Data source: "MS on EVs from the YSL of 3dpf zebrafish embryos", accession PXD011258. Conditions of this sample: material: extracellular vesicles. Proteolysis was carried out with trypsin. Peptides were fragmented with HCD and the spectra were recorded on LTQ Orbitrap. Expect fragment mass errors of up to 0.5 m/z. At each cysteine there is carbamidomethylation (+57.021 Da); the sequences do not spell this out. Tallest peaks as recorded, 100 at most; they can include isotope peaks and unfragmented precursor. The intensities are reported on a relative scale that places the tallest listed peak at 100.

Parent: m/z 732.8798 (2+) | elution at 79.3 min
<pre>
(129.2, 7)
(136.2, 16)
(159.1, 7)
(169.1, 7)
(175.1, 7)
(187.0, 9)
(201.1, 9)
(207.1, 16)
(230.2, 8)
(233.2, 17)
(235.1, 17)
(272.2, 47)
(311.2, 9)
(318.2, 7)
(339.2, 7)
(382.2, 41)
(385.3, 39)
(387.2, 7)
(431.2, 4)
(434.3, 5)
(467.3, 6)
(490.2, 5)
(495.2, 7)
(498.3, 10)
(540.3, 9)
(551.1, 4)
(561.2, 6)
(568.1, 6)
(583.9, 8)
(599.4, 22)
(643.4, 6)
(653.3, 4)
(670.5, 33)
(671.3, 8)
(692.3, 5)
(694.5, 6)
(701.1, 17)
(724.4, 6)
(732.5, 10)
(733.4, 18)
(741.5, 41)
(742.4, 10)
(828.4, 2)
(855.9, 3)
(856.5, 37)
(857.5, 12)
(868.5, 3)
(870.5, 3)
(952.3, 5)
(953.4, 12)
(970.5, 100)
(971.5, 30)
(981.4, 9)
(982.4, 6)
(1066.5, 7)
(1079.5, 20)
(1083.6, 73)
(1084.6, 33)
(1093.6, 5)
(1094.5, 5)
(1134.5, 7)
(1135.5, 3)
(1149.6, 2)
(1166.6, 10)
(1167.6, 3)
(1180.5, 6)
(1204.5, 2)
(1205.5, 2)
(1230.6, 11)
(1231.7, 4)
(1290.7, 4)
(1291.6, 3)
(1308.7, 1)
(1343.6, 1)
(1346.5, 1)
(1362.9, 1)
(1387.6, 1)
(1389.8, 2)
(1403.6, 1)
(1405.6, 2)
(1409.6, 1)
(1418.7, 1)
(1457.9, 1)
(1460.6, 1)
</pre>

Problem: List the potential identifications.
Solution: AYM[Oxidation]INDAATILPR (99%)

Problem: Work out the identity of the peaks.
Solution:
136.2 → imm(Y)
175.1 → y1
207.1 → a2
235.1 → b2
272.2 → y2
382.2 → b3
385.3 → y3
467.3 → a4
495.2 → b4
498.3 → y4
599.4 → y5
670.5 → y6
671.3 → y6 13C
741.5 → y7
742.4 → y7 13C
856.5 → y8
857.5 → y8 13C
953.4 → y9-NH3
970.5 → y9
971.5 → y9 13C
1066.5 → y10-NH3
1083.6 → y10
1084.6 → y10 13C
1230.6 → y11
1231.7 → y11 13C
1290.7 → b12
1291.6 → b12 13C